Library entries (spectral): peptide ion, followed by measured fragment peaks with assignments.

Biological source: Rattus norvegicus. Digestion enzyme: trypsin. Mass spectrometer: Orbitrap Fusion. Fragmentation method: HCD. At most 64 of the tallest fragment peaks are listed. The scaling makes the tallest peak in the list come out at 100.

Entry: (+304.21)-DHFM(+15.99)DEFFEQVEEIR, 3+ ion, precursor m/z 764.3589
m/z=120.081; I=100; label=imm(F)
m/z=158.092; I=7; label=y(1)-NH3
m/z=175.119; I=28; label=y(1)
m/z=199.071; I=5
m/z=214.086; I=9
m/z=231.113; I=7
m/z=240.098; I=5; label=internal-EQ-H2O
m/z=241.082; I=4; label=internal-EE-H2O
m/z=245.077; I=4; label=internal-DE
m/z=249.123; I=4; label=internal-EF-CO
m/z=258.108; I=4; label=internal-EQ
m/z=259.092; I=6; label=internal-EE
m/z=263.069; I=8; label=internal-M(+15.99)D
m/z=265.156; I=18
m/z=267.149; I=6
m/z=271.176; I=7; label=y(2)-NH3
m/z=277.118; I=8; label=internal-EF
m/z=279.154; I=34; label=b(2)^2
m/z=285.134; I=4; label=internal-HF
m/z=288.203; I=43; label=y(2)
m/z=322.240; I=5
m/z=328.113; I=4
m/z=338.690; I=11
m/z=339.166; I=5
m/z=346.139; I=6
m/z=352.688; I=23; label=b(3)^2
m/z=358.161; I=4; label=internal-VEE
m/z=392.112; I=5; label=internal-M(+15.99)DE
m/z=394.206; I=10
m/z=405.176; I=5; label=internal-FEQ
m/z=410.138; I=6; label=internal-FM(+15.99)D
m/z=417.245; I=14; label=y(3)
m/z=420.241; I=73; label=b(1)
m/z=426.205; I=14; label=b(4)^2
m/z=442.714; I=5
m/z=451.720; I=38
m/z=474.714; I=4; label=b(5)-H2O^2
m/z=483.719; I=31; label=b(5)^2
m/z=502.244; I=8
m/z=516.241; I=16
m/z=529.305; I=24; label=a(2)
m/z=534.243; I=7
m/z=539.289; I=7; label=b(2)-H2O
m/z=546.288; I=13; label=y(4)
m/z=548.240; I=19; label=b(6)^2
m/z=556.296; I=3
m/z=557.300; I=87; label=b(2)
m/z=621.774; I=4; label=b(7)^2
m/z=645.356; I=14; label=y(5)
m/z=676.373; I=9; label=a(3)
m/z=704.368; I=13; label=b(3)
m/z=755.404; I=7; label=y(6)-H2O
m/z=756.385; I=9; label=y(6)-NH3
m/z=773.415; I=15; label=y(6)
m/z=884.448; I=7; label=y(7)-H2O
m/z=902.461; I=21; label=y(7)
m/z=1049.526; I=24; label=y(8)
m/z=1196.594; I=12; label=y(9)
m/z=1308.628; I=4
m/z=1325.636; I=5; label=y(10)
m/z=1440.663; I=5; label=y(11)
m/z=1441.667; I=5; label=y(11) iso1
m/z=1523.701; I=4; label=y(12)-CH4SO
m/z=1524.703; I=4; label=y(12)-CH4SO iso1
Estimated confidence: firm, 99%

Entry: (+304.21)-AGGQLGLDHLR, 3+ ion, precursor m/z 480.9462
m/z=120.081; I=3
m/z=143.118; I=9; label=internal-LG-CO
m/z=156.077; I=2
m/z=158.092; I=4; label=y(1)-NH3
m/z=171.113; I=3; label=internal-LG
m/z=175.119; I=33; label=y(1)
m/z=178.134; I=2
m/z=186.087; I=3; label=internal-GQ
m/z=197.128; I=5
m/z=212.465; I=11
m/z=213.135; I=6; label=y(3)^2
m/z=223.155; I=5; label=internal-HL-CO
m/z=225.098; I=6; label=internal-DH-CO
m/z=230.170; I=10
m/z=245.651; I=4
m/z=251.150; I=8; label=internal-HL
m/z=253.093; I=11; label=internal-DH
m/z=254.150; I=3
m/z=271.176; I=3; label=y(2)-NH3
m/z=288.203; I=14; label=y(2)
m/z=305.214; I=14; label=tag ion
m/z=323.225; I=100
m/z=348.167; I=3
m/z=348.256; I=8; label=a(1)
m/z=355.700; I=4; label=y(6)^2
m/z=362.236; I=5
m/z=366.177; I=6; label=internal-LDH
m/z=376.251; I=30; label=b(1)
m/z=390.224; I=4
m/z=395.203; I=6
m/z=408.235; I=6; label=y(3)-NH3
m/z=423.198; I=7; label=internal-GLDH
m/z=425.261; I=68; label=y(3)
m/z=433.273; I=43; label=b(2)
m/z=451.319; I=5
m/z=461.267; I=3
m/z=462.299; I=4; label=a(3)
m/z=475.319; I=2
m/z=486.288; I=5
m/z=489.291; I=3
m/z=490.294; I=45; label=b(3)
m/z=506.317; I=3
m/z=507.321; I=44
m/z=508.288; I=5
m/z=513.789; I=4
m/z=523.262; I=4; label=y(4)-NH3
m/z=536.282; I=8
m/z=540.289; I=23; label=y(4)
m/z=590.358; I=17; label=a(4)
m/z=617.351; I=4
m/z=618.353; I=58; label=b(4)
m/z=653.372; I=8; label=y(5)
m/z=675.357; I=3
m/z=692.384; I=4; label=y(6)-H2O
m/z=693.366; I=4; label=y(6)-NH3
m/z=710.394; I=42; label=y(6)
m/z=731.438; I=3; label=b(5)
m/z=771.433; I=3; label=b(6)-NH3
m/z=788.460; I=4; label=b(6)
m/z=799.466; I=2
m/z=800.465; I=5
m/z=804.481; I=4
m/z=805.482; I=9
m/z=823.478; I=9; label=y(7)
Estimated confidence: firm, 99%